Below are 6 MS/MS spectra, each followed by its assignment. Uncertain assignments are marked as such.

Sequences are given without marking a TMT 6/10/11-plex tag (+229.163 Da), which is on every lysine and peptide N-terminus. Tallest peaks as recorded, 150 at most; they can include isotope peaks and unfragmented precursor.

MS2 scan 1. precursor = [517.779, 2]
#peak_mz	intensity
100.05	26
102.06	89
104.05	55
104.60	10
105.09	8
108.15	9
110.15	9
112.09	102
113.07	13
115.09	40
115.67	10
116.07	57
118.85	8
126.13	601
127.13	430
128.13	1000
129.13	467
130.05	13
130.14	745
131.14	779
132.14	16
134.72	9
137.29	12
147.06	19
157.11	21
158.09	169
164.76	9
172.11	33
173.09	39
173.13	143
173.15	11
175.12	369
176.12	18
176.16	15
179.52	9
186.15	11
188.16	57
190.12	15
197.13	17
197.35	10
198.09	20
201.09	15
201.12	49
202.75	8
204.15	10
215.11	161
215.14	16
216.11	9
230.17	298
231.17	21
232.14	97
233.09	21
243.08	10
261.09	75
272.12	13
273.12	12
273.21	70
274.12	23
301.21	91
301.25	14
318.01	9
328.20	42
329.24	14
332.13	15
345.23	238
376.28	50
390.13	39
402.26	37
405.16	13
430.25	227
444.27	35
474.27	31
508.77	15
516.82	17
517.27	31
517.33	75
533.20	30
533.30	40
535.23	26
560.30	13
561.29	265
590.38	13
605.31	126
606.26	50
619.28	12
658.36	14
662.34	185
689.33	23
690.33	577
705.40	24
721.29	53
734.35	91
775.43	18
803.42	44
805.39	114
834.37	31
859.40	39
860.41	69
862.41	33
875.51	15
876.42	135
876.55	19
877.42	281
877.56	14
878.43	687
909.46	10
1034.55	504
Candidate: AEMEIGR, probability 0.75 or AEMELGR, probability 0.10 or another sequence or form, probability 0.15
Leucine and isoleucine cannot be told apart here.
Measured neutral mass: 1033.543 Da
Fragment annotation (best match):
tag reporter	128.13
tag reporter	131.14
tag reporter	130.14
tag reporter	126.13
b4	690.33
precursor	1034.55
tag reporter	129.13
tag reporter	127.13
y1	175.12
intact tag	230.17
b3	561.29
y3	345.23
b2	430.25
a4	662.34
y1-NH3	158.09
y2-NH3	215.11
y5	605.31
Imm-R-NH3	112.09
y2	232.14
b1	301.21
y6	734.35
Imm-E	102.06
EM internal	261.09
a1	273.21
Imm-M	104.05
b5	803.42
y3-NH3	328.20
a3	533.30
EME internal	390.13
a2	402.26
y4	474.27
intact tag M+1	231.17
y1-H2O	157.11
EM-CO internal	233.09
a5	775.43
y1 M+1	176.12
tag reporter M+1	132.14
precursor-H2O^2	508.77
EM-H2O internal	243.08

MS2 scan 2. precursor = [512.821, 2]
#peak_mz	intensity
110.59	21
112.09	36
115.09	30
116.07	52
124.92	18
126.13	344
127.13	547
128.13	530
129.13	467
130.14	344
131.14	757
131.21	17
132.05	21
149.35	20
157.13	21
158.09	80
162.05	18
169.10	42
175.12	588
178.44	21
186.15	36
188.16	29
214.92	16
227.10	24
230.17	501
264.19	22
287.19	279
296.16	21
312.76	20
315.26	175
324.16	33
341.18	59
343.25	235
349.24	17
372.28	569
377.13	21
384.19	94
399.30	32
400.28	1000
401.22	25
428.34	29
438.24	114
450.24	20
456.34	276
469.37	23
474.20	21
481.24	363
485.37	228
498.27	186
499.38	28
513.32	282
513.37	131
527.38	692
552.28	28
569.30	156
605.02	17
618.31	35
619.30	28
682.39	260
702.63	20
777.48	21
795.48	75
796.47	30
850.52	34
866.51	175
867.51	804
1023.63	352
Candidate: IIAPPER, probability 0.65 or another sequence or form, probability 0.35
Measured neutral mass: 1023.627 Da
Fragment annotation:
tag reporter	131.14
b3	527.38
y1	175.12
tag reporter	127.13
tag reporter	128.13
intact tag	230.17
tag reporter	129.13
y4-NH3	481.24
tag reporter	130.14
tag reporter	126.13
b2	456.34
y6	682.39
b1	343.25
y4	498.27
a1	315.26
y5	569.30
y3-NH3	384.19
y1-NH3	158.09
Imm-R-NH3	112.09
b6	850.52
PPE internal	324.16
y5-NH3	552.28
a3	499.38
y3	401.22

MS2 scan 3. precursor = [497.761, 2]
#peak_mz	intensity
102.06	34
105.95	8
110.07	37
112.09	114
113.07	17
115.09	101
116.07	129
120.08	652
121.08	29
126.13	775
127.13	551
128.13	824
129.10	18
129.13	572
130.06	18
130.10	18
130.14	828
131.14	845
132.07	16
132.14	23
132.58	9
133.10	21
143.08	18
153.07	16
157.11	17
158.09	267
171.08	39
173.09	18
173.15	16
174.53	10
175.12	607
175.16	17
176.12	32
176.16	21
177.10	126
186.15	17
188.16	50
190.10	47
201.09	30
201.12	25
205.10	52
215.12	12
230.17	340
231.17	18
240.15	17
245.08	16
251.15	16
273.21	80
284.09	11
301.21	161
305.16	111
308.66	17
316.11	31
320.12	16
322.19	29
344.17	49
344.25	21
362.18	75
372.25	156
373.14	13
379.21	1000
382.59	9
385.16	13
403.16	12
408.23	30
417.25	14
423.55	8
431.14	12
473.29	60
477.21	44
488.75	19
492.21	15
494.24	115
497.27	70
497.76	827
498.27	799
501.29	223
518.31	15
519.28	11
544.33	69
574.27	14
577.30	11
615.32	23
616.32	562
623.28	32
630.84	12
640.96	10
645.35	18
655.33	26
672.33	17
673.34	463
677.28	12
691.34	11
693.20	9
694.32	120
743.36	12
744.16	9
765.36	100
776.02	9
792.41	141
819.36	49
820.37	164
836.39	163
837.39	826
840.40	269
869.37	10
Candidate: AAEDGFR, probability 0.90
Formula: C40[13C]4H68N11[15N]O14
Explained intensity: 74%
Protein match: Protein kinase C and casein kinase II substrate protein 3 (Pacsin3, Q99JB8)
Position in protein: 131-137
Measured neutral mass: 993.507 Da
Fragment annotation:
y3	379.21
tag reporter	131.14
tag reporter	130.14
precursor^2	497.76
tag reporter	128.13
tag reporter	126.13
Imm-F	120.08
y1	175.12
tag reporter	129.13
b4	616.32
tag reporter	127.13
b5	673.34
intact tag	230.17
y1-NH3	158.09
b3	501.29
b1	301.21
b2	372.25
GF-CO internal	177.10
y6	694.32
y4	494.24
Imm-R-NH3	112.09
y2-NH3	305.16
a1	273.21
y3-NH3	362.18
a3	473.29
GF internal	205.10
y4-NH3	477.21
Imm-E	102.06
y1 M+1	176.12
y5	623.28
AED internal	316.11
AE internal	201.09
y2	322.19
Imm-F M+1	121.08
b5-H2O	655.33
tag reporter M+1	132.14
a2	344.25
precursor-H2O^2	488.75
AE-CO internal	173.09
intact tag M+1	231.17
y1-H2O	157.11
ED internal	245.08
DGF internal	320.12
AEDG internal	373.14

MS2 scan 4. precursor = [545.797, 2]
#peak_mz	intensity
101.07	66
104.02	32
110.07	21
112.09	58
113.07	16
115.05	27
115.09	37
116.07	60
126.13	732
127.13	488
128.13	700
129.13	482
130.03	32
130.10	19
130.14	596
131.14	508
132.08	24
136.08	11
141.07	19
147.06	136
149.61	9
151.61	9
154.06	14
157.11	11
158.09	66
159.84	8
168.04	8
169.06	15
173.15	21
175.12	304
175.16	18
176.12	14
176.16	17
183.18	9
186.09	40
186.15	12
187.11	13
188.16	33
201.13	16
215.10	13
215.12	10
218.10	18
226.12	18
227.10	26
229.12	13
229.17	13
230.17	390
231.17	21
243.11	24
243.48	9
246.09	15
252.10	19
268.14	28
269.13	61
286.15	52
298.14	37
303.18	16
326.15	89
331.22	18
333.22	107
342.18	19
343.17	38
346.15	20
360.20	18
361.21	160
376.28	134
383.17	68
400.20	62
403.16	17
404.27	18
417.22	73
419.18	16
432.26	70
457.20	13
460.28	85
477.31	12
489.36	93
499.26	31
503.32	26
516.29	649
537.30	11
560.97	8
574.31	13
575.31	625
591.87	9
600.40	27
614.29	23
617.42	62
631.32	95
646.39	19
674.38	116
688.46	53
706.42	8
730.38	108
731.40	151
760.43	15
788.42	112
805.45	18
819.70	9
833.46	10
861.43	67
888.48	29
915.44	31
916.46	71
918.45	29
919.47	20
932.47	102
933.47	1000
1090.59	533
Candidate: MVDVGGQR, probability 0.95
Formula: C42[13C]4H80N13[15N]O14S
Explained intensity: 71%
Measured neutral mass: 1089.579 Da
Fragment annotation:
tag reporter	126.13
tag reporter	128.13
y5	516.29
b3	575.31
tag reporter	130.14
precursor	1090.59
tag reporter	131.14
tag reporter	127.13
tag reporter	129.13
intact tag	230.17
y1	175.12
b1	361.21
b5	731.40
b4	674.38
b6	788.42
y7	730.38
a1	333.22
y6	631.32
b2	460.28
y4	417.22
Imm-Q	101.07
y1-NH3	158.09
y4-NH3	400.20
Imm-R-NH3	112.09
y2-NH3	286.15
GQ internal	186.09
y3-NH3	343.17
y5-NH3	499.26
GG internal	115.05
GGQ internal	243.11
y6-NH3	614.29
intact tag M+1	231.17
VGGQ internal	342.18
y3	360.20
y2	303.18
a6	760.43
y1 M+1	176.12
VD internal	215.10
VD-CO internal	187.11
y1-H2O	157.11

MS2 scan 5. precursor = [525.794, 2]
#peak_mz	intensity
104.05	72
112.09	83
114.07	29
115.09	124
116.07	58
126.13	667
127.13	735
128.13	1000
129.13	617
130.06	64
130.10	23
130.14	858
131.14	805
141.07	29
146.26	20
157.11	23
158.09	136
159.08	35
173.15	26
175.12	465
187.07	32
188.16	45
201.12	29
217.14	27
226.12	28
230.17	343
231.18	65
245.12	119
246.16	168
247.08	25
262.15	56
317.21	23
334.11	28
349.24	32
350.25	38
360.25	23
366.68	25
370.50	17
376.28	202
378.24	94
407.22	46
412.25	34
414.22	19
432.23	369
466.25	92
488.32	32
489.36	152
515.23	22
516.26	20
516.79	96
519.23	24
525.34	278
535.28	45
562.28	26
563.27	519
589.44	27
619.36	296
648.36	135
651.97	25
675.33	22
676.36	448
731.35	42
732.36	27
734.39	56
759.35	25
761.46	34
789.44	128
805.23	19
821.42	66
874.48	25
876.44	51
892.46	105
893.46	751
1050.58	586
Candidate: SDMLLSR, probability 0.80 or another sequence or form, probability 0.20
Measured neutral mass: 1049.573 Da
Fragment annotation:
tag reporter	128.13
tag reporter	130.14
tag reporter	131.14
tag reporter	127.13
tag reporter	126.13
tag reporter	129.13
precursor	1050.58
b3	563.27
y1	175.12
b4	676.36
b2	432.23
intact tag	230.17
y5	619.36
y1-NH3	158.09
a4	648.36
b5	789.44
y2-NH3	245.12
precursor-H2O^2	516.79
Imm-R-NH3	112.09
Imm-M	104.05
intact tag M+1	231.18
y6	734.39
y2	262.15
a3	535.28
y4	488.32
LS internal	201.12
DM internal	247.08
b1	317.21
y1-H2O	157.11
b2-H2O	414.22

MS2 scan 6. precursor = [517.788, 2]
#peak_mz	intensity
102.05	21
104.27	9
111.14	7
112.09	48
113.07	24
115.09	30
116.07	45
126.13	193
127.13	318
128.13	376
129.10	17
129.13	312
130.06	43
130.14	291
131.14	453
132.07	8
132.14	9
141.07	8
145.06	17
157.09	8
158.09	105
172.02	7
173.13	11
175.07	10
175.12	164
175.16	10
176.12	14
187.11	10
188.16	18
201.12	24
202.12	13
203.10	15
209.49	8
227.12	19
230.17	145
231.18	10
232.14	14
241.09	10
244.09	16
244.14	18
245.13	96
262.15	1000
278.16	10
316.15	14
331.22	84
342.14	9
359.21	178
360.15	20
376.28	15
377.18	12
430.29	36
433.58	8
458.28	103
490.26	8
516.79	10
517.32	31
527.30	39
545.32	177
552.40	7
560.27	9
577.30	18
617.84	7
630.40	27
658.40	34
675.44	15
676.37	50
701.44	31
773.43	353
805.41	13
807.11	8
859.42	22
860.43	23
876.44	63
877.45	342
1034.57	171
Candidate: EVSLDSR, probability 0.80 or another sequence or form, probability 0.20
Measured neutral mass: 1033.561 Da
Fragment annotation:
y2	262.15
tag reporter	131.14
tag reporter	128.13
b5	773.43
tag reporter	127.13
tag reporter	129.13
tag reporter	130.14
tag reporter	126.13
b1	359.21
b3	545.32
precursor	1034.57
y1	175.12
intact tag	230.17
y1-NH3	158.09
b2	458.28
y2-NH3	245.13
a1	331.22
y6	676.37
Imm-R-NH3	112.09
b3-H2O	527.30
a2	430.29
b4	658.40
a4	630.40
SL internal	201.12
Imm-E	102.05
y3-NH3	360.15
y2-H2O	244.14
y5	577.30
SLD internal	316.15
y1 M+1	176.12
y3	377.18
SL-CO internal	173.13
intact tag M+1	231.18
VS internal	187.11
tag reporter M+1	132.14
y5-NH3	560.27

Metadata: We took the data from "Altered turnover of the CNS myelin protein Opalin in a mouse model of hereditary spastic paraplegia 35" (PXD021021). In terms of species, the sample is from Mus musculus. Sample details: material: brain myelin; mixed conditions: wild type and FA2H knockout at 6, 13 and 17 months. The digest was prepared with trypsin. The data come from LTQ Orbitrap Velos. Charge deconvolution was applied to those fragments whose charge was readable.